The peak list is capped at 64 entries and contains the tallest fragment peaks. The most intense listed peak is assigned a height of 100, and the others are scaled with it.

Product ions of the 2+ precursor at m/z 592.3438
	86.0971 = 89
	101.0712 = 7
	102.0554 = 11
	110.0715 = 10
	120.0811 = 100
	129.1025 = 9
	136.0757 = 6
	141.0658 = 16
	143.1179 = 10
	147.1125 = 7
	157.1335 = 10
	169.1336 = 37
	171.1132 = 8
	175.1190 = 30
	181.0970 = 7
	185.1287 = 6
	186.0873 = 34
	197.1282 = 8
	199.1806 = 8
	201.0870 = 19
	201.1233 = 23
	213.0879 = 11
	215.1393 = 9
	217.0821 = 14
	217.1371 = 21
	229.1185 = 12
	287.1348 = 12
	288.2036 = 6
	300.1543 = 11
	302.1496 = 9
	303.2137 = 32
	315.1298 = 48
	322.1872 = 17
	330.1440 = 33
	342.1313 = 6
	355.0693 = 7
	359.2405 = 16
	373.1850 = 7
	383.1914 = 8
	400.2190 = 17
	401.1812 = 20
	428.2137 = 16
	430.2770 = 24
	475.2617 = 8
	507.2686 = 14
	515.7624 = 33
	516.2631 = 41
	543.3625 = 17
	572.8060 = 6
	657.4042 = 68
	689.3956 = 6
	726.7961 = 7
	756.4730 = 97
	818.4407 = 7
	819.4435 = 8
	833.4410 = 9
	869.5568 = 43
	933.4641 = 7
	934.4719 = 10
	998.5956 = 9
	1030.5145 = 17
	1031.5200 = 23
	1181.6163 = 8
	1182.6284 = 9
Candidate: GGAEIVNLAALR [secure, 99%]
Backbone bonds with an ion: 9 of 11
Precursor neutral mass: 1182.673 Da
Matched peaks: 756.4730: y7, 86.0971: imm L/I, 657.4042: y6, 315.1298: b4, 869.5568: y8, 186.0873: b3, 175.1190: y1, 430.2770: y4, 543.3625: y5, 400.2190: a5, 428.2137: b5, 359.2405: y3, 287.1348: a4, 102.0554: imm E, 998.5956: y9, 288.2036: y2

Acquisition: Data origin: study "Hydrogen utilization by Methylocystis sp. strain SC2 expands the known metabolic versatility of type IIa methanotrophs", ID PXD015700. The origin of the sample is Methylocystis hydrogenophila. The protein sample was treated with trypsin for digestion. Run on Q Exactive.